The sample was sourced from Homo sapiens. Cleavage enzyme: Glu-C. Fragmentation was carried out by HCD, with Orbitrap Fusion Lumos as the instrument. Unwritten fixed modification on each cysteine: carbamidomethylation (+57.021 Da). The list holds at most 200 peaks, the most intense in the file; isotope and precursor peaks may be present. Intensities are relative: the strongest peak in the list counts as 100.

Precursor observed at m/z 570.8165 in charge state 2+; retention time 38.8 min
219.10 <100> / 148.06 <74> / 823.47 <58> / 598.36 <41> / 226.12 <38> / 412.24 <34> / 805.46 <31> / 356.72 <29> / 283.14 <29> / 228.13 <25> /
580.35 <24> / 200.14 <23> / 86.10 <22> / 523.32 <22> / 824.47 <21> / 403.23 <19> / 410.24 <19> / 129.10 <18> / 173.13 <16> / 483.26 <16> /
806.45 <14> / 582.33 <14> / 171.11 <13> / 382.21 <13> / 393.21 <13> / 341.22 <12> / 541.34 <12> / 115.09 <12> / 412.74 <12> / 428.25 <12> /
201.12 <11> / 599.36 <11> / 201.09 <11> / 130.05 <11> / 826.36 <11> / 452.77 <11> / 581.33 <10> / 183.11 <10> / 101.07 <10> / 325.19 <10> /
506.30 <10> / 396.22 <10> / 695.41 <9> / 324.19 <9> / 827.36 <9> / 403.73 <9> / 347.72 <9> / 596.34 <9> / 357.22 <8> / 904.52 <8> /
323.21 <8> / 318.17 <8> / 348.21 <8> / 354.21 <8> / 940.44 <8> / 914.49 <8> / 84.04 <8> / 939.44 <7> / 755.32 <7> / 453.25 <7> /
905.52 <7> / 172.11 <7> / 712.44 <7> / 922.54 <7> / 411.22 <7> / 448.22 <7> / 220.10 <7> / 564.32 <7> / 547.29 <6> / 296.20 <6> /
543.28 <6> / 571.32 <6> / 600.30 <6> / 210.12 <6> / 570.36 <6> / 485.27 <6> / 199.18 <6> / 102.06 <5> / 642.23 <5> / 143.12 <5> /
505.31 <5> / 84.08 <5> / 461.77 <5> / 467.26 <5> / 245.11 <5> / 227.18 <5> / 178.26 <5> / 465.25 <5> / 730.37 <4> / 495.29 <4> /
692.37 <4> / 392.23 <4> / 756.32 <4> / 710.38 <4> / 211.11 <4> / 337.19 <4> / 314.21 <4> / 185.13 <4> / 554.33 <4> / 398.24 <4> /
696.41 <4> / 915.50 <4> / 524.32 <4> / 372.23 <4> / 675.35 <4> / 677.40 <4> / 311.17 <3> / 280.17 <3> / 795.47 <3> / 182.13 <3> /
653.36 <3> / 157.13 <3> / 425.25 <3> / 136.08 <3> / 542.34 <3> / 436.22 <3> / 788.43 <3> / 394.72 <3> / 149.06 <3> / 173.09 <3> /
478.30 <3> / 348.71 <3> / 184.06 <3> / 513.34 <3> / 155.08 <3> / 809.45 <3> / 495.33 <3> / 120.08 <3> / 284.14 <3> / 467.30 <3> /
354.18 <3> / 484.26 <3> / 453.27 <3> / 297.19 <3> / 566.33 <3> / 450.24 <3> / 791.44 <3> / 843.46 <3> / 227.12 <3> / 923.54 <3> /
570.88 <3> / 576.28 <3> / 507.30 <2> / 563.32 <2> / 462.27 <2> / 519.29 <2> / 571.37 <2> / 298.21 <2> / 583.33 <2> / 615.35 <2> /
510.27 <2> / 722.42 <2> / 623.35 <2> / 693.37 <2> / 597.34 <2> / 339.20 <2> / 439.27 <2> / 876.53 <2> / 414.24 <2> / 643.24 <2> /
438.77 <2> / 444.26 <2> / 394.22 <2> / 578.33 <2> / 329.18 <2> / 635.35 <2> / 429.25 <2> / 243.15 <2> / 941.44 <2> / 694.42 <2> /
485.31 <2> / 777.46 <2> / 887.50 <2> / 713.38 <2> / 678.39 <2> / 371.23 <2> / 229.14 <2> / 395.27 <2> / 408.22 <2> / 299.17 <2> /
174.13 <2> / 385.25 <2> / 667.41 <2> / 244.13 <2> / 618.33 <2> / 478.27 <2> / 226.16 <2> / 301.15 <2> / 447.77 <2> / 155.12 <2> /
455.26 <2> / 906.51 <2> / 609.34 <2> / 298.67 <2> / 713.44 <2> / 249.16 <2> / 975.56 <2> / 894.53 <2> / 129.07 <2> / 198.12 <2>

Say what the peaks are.
84.04	immonium E-H2O
86.10	immonium L/I
101.07	a1
102.06	immonium E
130.05	y1-H2O
143.12	int LG-CO
148.06	y1
149.06	y1 13C
155.08	int GP
171.11	int LG
173.13	int IS-CO
174.13	int IS-CO 13C
183.11	int IS-H2O
198.12	int PQ-CO
200.14	a2
201.09	y2-H2O
201.12	int IS
210.12	b2-H2O
211.11	b2-NH3
219.10	y2
220.10	y2 13C
226.12	int PQ
227.12	int PQ 13C
228.13	b2
229.14	b2 13C
283.14	int GPQ
284.14	int GPQ 13C
296.20	int ISL-H2O
299.17	int QVA
314.21	int ISL
318.17	y3
323.21	b3-H2O
324.19	b3-NH3
325.19	int PQV
341.22	b3
371.23	int ISLG
382.21	int GPQV
396.22	int LGPQ
410.24	b4-H2O
411.22	b4-NH3
428.25	b4
429.25	b4 13C
513.34	a5
523.32	b5-H2O
541.34	b5
542.34	b5 13C
543.28	y5
570.36	a6
571.37	a6 13C
580.35	b6-H2O
581.33	b6-NH3
598.36	b6
599.36	b6 13C
600.30	y6
667.41	a7
677.40	b7-H2O
695.41	b7
696.41	b7 13C
713.38	y7
795.47	a8
805.46	b8-H2O
806.45	b8-H2O 13C
823.47	b8
824.47	b8 13C
904.52	b9-H2O
922.54	b9
923.54	b9 13C
975.56	b10-H2O

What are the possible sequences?
QVISLGPQVAE (prob. 99%)

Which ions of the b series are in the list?
b2, b3, b4, b5, b6, b7, b8 and b9.

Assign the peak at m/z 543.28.
The peak at m/z 543.28 is assigned to y5, which represents the last 5 residues (PQVAE), charge 1+.

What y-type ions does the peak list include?
y1, y2, y3, y5, y6 and y7.